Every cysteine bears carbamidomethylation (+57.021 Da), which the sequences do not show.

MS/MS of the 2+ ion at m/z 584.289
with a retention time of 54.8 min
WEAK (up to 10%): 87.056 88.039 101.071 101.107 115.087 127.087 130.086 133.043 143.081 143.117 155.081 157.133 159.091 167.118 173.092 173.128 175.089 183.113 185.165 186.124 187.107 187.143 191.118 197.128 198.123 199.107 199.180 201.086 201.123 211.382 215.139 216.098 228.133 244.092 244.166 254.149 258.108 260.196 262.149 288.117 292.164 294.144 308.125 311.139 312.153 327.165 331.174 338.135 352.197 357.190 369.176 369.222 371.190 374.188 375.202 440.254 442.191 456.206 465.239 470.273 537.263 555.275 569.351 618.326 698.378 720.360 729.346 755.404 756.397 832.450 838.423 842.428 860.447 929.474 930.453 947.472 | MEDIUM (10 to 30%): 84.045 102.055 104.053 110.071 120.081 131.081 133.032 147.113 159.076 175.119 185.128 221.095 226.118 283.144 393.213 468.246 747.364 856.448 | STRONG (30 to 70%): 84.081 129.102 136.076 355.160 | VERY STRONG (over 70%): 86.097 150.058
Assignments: 150.06 y1 +M; 221.10 y2 +A; 308.13 y3 +S; 292.16 b2 +KY; 393.21 b3 +T; 618.33 b5 +PQ; 747.36 b6 +E; 374.19 b6²⁺; 860.45 b7 +I; 947.47 b8 +S; 375.20 b3-H2O; 729.35 b6-H2O; 842.43 b7-H2O; 929.47 b8-H2O; 930.45 b8-NH3; 465.24 b8-H2O²⁺; 101.11 a1; 832.45 a7; 327.17 TPQ internal; 355.16 PQE internal; 371.19 QEI internal; 456.21 TPQE internal; 468.25 PQEI internal; 555.28 PQEIS internal; 84.05 imm. E-H2O; 84.08 imm. K-NH3; 86.10 imm. L/I; 101.07 imm. Q; 102.06 imm. E; 104.05 imm. M; 136.08 imm. Y
Assignment: KYTPQEISAM
How sure: almost certain, 99%
Modifications: none | Monoisotopic mass: 1166.5642 Da | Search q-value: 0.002 | Neutral mass: 1166.563 Da | Peptide ends: one end was not made by the enzyme

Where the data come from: Sample details: organism: human gut metagenome; material: feces. The digesting enzyme was trypsin. Which instrument? Q Exactive HF.